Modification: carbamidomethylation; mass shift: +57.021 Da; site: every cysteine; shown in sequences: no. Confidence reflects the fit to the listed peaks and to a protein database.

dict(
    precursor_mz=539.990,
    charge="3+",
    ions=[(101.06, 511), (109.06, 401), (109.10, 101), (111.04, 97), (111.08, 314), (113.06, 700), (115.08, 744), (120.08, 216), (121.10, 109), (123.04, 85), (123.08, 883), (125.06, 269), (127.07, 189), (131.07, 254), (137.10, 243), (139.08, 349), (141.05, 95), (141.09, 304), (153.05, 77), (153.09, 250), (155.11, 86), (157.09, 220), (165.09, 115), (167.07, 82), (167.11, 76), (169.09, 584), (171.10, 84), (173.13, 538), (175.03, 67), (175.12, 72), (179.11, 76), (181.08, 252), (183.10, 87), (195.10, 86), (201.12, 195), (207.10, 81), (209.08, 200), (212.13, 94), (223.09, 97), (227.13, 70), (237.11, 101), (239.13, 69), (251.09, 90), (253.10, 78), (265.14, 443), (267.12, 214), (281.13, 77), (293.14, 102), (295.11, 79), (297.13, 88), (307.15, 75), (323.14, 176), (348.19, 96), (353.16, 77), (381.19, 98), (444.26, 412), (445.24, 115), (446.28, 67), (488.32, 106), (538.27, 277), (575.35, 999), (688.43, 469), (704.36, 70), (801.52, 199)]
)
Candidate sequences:
- SLFVQELLLSTLVR, probability 0.99
Calculated monoisotopic mass: 1616.9501 Da
Share of listed intensity explained: 21%
Backbone bonds with an ion: 8 of 13
Measured neutral mass: 1616.948 Da
Residues the ladder does not order: S1-L2, V4-E6, T11-V13
Matched peaks: immonium F (120.08), a2 (173.13), y1 (175.12), b2 (201.12), b3 (348.19), y4 (488.32), y5 (575.35), y6 (688.43), b6 (704.36), y7 (801.52)

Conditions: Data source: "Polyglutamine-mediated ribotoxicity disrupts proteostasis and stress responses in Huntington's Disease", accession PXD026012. Species in the dataset: Homo sapiens and Mus musculus. Conditions of this sample: method: HCD, Orbitrap MS/MS peak list (MaxQuant). Digested with trypsin. Processing: isotope clusters collapsed and converted to charge 1; other peaks left as measured.